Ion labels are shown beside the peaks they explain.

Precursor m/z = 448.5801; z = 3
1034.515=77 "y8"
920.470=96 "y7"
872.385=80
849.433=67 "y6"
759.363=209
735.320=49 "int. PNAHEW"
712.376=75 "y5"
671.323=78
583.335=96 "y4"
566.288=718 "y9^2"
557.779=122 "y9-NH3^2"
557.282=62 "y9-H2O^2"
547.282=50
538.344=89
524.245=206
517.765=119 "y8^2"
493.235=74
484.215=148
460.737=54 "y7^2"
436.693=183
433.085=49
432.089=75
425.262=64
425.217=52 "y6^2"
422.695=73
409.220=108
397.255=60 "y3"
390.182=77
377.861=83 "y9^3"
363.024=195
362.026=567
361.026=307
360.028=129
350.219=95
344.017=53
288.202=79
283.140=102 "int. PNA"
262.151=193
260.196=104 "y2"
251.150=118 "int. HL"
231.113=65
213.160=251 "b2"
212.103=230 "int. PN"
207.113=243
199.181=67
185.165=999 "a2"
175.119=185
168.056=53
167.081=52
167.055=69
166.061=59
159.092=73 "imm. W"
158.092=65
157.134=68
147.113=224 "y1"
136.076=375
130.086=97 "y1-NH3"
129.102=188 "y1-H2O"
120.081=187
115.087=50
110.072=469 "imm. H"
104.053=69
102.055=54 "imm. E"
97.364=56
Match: VIPNAHEWHLK - 99%
Formula: C63H94N18O15; Mass error: +2.9 ppm; Share of listed intensity explained: 49%; Bond coverage: 9 of 10; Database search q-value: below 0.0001; Source protein: Acyl-CoA dehydrogenase (Pden_2840, A1B5Y0); Species: Paracoccus denitrificans; Observed mass: 1342.718 Da; Order not fixed by the main ion series: V1-I2

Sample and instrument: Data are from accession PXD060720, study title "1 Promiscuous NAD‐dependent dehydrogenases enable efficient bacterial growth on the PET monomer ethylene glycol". Material from Paracoccus denitrificans SD1 was analysed. The study asks which enzymes let Paracoccus denitrificans grow on the PET monomer ethylene glycol. Label-free whole-cell proteomics compared cells grown on ethylene glycol with cells grown on glyoxylate, and also profiled laboratory-evolved strains grown on ethylene glycol. The sample: material: cells. Enzymatic digestion was performed using trypsin. MS instrument: Orbitrap Exploris 480 | fragmentation: HCD.